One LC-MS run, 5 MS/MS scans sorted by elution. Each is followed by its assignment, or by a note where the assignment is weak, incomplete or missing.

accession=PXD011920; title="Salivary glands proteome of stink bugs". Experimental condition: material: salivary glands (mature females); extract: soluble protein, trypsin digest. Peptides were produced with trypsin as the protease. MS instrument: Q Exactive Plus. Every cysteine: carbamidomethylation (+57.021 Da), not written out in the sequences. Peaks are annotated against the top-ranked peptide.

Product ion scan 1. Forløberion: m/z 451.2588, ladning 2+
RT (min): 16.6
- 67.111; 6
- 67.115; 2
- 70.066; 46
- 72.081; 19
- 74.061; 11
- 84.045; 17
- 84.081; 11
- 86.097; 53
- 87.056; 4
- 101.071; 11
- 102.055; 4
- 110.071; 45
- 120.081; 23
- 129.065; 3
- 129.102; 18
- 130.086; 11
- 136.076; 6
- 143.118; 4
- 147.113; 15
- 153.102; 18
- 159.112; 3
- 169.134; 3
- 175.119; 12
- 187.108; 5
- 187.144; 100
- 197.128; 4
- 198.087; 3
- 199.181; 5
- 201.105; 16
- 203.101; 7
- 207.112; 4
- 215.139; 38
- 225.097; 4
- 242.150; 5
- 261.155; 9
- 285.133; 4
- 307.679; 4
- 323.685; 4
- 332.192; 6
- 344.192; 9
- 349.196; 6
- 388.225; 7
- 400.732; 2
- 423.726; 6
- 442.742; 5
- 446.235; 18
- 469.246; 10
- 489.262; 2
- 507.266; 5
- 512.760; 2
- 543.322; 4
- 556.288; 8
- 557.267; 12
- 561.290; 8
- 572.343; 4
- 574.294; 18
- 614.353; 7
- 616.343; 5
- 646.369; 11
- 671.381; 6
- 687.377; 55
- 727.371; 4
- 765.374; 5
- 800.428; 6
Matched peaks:
- y1 +K, 147.11
- y3 +GG, 261.16
- y4 +A, 332.19
- y5 +N, 446.24
- y6 +Q, 574.29
- y7 +L, 687.38
- y7^2, 344.19
- y8^2 +L, 400.73
- b2 +TL, 215.14
- y1-18, 129.10
- y1-17, 130.09
- y2-17, 187.11
- y6-17, 557.27
- b2-18, 197.13
- a1, 74.06
- a2, 187.14
- precursor-17^2, 442.74
- int(AG), 129.07
- int(LQ), 242.15
- imm. Q-17, 84.05
- imm. K-17, 84.08
- imm. L/I, 86.10
- imm. N, 87.06
- imm. Q, 101.07
Suggested sequence: TLLQNAGGK
Certainty: firm, 99%
Runners-up: none
Precursor mass error: +0.2 ppm; Intensity explained: 56%; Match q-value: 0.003

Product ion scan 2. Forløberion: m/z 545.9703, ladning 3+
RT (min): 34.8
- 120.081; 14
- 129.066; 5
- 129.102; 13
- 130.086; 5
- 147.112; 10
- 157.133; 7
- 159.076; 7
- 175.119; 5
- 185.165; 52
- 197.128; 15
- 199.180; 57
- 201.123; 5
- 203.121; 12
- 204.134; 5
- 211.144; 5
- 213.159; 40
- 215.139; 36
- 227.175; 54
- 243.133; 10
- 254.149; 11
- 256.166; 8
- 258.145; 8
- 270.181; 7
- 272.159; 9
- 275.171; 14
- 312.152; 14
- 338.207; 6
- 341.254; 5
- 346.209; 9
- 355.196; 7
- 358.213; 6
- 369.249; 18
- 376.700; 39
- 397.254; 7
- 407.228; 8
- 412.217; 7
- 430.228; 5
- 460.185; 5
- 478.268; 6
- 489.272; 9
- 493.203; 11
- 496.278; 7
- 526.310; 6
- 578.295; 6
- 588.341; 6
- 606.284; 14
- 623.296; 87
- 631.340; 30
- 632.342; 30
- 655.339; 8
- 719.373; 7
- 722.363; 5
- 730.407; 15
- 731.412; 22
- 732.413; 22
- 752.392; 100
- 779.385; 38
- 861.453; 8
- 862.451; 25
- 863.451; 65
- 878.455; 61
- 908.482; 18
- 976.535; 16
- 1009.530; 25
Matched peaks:
- y1 +K, 147.11
- y3 +HI, 397.25
- y5 +EE, 655.34
- y6 +P, 752.39
- y6^2, 376.70
- y8 +GV, 908.48
- y9 +T, 1009.53
- y1-18, 129.10
- y1-17, 130.09
- b5-18, 496.28
- a2, 201.12
Suggested sequence: LDITAITGVPEEHIK
Certainty: good, 90%
Runners-up: none
Precursor mass error: +0.7 ppm; Intensity explained: 20%; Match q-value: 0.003

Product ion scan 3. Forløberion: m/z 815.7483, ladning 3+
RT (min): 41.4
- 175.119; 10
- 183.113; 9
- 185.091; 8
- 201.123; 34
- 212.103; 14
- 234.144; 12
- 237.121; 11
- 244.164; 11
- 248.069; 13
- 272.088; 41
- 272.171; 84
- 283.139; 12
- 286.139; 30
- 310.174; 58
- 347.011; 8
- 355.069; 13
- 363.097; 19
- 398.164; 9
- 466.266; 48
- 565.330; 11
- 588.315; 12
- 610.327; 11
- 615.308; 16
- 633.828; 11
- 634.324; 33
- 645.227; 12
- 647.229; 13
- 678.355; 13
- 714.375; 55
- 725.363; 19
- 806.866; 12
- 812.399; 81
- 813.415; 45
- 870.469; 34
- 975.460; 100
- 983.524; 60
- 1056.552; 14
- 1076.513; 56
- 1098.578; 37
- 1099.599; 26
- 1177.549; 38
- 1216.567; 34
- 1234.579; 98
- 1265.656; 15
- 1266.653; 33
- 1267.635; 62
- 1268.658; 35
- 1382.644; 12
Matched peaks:
- y2 +YK, 310.17
- y4 +GV, 466.27
- y5 +V, 565.33
- y6 +C, 725.36
- y7 +S, 812.40
- y8 +Y, 975.46
- y9 +T, 1076.51
- y10 +T, 1177.55
- y11 +G, 1234.58
- b6, 615.31
- b7 +V, 714.38
- b9 +VG, 870.47
- b11 +ID, 1098.58
- y11-18, 1216.57
- int(TV-18), 183.11
- int(TV), 201.12
- int(SC), 248.07
- int(GID), 286.14
Suggested sequence: NKDVGTVVGIDLGTTYSCVGVYK
Certainty: firm, 99%
Runners-up: none
Precursor mass error: -1.1 ppm; Intensity explained: 53%; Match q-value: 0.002

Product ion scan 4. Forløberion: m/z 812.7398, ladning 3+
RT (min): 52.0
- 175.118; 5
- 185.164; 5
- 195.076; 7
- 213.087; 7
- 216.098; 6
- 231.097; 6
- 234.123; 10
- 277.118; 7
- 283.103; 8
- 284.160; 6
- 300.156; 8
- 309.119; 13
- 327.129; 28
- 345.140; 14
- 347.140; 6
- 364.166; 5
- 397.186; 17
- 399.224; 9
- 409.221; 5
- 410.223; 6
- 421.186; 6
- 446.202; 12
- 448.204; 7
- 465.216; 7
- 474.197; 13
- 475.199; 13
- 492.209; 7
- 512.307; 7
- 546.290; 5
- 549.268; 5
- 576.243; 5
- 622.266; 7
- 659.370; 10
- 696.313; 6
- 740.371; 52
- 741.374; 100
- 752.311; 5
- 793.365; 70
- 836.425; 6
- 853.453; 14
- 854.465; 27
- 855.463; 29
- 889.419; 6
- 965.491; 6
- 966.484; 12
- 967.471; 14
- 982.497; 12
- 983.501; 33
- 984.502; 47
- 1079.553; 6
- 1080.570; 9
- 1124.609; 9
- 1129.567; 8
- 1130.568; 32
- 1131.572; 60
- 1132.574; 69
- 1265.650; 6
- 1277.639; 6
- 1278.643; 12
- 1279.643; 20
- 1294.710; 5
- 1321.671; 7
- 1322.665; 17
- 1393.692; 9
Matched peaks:
- y3 +CGK, 364.17
- y4 +G, 421.19
- y7 +GAF, 696.31
- y8 +P, 793.37
- y8^2, 397.19
- y18^2, 889.42
- b4, 399.22
- b5 +L, 512.31
- b6 +F, 659.37
- y3-17, 347.14
- y6-17, 622.27
- a2, 185.16
Suggested sequence: VLDALFPCVQGGTTAIPGAFGCGK
Certainty: good, 90%
Runners-up: none
Precursor mass error: -0.1 ppm; Intensity explained: 16%; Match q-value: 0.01

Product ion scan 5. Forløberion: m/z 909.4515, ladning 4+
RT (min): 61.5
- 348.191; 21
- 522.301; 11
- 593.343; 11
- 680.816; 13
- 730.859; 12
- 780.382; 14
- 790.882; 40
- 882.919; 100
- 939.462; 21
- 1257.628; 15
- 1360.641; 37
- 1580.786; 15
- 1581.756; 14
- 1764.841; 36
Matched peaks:
- y14, 1580.79
- y14^2, 790.88
- y16 +PS, 1764.84
- y16^2, 882.92
- y17^2 +I, 939.46
- b3 +AYL, 348.19
- b13, 1360.64
- b13^2, 680.82
- y25-18^2, 1257.63
Suggested sequence: AYLMADMAHVSGLVAAGVIPSPFDYADVVSTTTHK
Certainty: tentative, 60%
Runners-up: none